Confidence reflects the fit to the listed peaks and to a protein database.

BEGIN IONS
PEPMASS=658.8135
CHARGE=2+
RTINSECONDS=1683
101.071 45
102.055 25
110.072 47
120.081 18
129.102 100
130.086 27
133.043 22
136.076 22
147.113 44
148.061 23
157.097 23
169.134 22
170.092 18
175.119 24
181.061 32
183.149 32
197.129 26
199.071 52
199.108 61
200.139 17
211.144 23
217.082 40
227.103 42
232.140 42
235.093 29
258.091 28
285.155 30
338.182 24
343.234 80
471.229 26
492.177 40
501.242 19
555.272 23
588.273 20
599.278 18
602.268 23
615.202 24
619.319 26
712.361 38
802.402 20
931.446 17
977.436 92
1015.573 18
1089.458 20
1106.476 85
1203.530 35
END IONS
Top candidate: LPESERLPC(cam)SE (confidence 0.99)
Modified residues: carbamidomethylation on C9
Formula: C54H89N15O21S
Calculated mass: 1315.6078 Da
Precursor error: +3.5 ppm
Explained intensity: 35%
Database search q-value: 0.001
Protein's organism: Equus caballus
Peak assignments:
148.061,y1
235.093,y2
492.177,y4
977.436,y8
1106.476,y9
1203.530,y10
602.268,y10^2
211.144,b2
712.361,b6
217.082,y2-H2O
1089.458,y9-NH3
183.149,a2
599.278,int PESER
102.055,Imm-E
133.043,Imm-C(cam)

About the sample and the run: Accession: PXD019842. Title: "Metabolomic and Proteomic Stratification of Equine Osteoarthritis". Sample origin: Equus caballus. The sample: material: synovial fluid; extract: native (no depletion). Digested with trypsin. The measurements were made on Q Exactive.